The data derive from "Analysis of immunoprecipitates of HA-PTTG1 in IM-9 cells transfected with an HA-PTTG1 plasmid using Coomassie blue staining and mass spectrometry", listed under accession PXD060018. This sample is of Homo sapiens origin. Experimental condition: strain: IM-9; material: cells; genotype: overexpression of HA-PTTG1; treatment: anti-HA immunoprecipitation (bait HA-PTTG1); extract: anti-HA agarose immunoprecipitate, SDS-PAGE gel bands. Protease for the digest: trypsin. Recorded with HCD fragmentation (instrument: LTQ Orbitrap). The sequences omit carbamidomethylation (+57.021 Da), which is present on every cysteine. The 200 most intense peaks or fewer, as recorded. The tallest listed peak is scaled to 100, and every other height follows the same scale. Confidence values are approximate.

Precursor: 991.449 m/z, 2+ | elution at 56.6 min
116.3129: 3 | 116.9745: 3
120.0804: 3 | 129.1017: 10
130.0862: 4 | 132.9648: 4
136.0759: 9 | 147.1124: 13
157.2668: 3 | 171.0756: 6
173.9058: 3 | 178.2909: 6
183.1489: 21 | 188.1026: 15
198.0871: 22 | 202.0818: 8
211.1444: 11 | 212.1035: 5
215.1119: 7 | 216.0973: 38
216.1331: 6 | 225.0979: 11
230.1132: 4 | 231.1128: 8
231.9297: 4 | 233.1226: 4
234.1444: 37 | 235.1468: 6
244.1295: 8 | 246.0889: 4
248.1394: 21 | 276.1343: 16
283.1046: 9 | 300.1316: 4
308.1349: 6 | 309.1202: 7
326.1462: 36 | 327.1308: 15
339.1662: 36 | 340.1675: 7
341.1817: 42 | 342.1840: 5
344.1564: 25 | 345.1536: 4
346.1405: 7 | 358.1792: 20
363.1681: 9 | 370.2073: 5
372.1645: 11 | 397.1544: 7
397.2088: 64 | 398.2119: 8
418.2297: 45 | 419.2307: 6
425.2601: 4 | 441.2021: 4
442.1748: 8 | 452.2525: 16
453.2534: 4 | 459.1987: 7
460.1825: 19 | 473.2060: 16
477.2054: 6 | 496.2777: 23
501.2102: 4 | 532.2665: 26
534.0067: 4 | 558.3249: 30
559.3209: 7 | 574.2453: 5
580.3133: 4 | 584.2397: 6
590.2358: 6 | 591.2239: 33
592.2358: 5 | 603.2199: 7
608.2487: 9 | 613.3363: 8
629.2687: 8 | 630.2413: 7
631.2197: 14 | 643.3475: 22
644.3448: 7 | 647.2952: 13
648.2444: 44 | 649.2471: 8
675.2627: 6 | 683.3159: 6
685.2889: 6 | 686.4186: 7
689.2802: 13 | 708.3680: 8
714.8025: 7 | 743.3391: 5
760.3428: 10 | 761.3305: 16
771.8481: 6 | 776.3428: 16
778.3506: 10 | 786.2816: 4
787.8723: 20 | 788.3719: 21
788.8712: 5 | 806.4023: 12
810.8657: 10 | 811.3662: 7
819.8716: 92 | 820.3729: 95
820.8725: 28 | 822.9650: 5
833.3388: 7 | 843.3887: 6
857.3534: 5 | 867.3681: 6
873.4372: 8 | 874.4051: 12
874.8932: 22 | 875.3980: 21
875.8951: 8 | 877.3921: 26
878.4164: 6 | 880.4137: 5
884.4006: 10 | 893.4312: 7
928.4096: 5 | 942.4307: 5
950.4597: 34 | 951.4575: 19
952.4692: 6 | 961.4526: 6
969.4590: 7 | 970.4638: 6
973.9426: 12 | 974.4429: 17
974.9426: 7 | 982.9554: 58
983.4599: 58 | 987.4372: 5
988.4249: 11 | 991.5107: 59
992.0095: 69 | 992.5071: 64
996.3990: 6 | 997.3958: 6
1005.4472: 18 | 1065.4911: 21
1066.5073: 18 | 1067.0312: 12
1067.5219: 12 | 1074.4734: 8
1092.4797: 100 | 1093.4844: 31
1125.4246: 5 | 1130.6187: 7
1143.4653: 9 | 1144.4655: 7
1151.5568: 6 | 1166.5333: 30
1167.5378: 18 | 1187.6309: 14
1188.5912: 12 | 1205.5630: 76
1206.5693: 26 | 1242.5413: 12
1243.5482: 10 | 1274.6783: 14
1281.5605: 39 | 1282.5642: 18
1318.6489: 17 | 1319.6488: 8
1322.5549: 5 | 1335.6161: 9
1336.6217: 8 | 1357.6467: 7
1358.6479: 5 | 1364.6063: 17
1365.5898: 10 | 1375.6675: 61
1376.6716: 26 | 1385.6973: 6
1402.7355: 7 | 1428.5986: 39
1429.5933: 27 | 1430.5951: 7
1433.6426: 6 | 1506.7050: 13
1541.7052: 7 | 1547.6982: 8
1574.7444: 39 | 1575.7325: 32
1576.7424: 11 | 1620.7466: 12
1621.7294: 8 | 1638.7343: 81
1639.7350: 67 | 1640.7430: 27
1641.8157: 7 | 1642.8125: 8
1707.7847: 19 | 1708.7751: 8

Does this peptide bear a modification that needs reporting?
Yes; cyclisation to pyroglutamate on the N-terminus and oxidation on M5.

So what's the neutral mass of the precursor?
Subtract 1.00728 from the m/z and multiply the result by 2: 1980.883 Da.

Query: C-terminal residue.
Lysine, i.e. K.

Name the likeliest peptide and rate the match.
[-17.0265]-QFSNM[+15.9949]GLLSQTEDNPSSK
How sure: 0.99

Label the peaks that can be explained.
147.1124 [y1]; 234.1444 [y2]; 418.2297 [y4]; 532.2665 [y5]; 647.2952 [y6]; 776.3428 [y7]; 877.3921 [y8]; 1005.4472 [y9]; 1092.4797 [y10]; 1205.5630 [y11]; 1318.6489 [y12]; 1375.6675 [y13]; 346.1405 [b3]; 460.1825 [b4]; 129.1017 [y1-18]; 130.0862 [y1-17]; 216.1331 [y2-18]; 987.4372 [y9-18]; 988.4249 [y9-17]; 1074.4734 [y10-18]; 1357.6467 [y13-18]; 442.1748 [b4-18]; 231.1128 [a2]; 327.1308 [internal-DNP]; 120.0804 [immonium F]; 235.1468 [y2 13C]; 419.2307 [y4 13C]; 1093.4844 [y10 13C]; 1206.5693 [y11 13C]; 1319.6488 [y12 13C]; 1358.6479 [y13-18 13C]; 1376.6716 [y13 13C]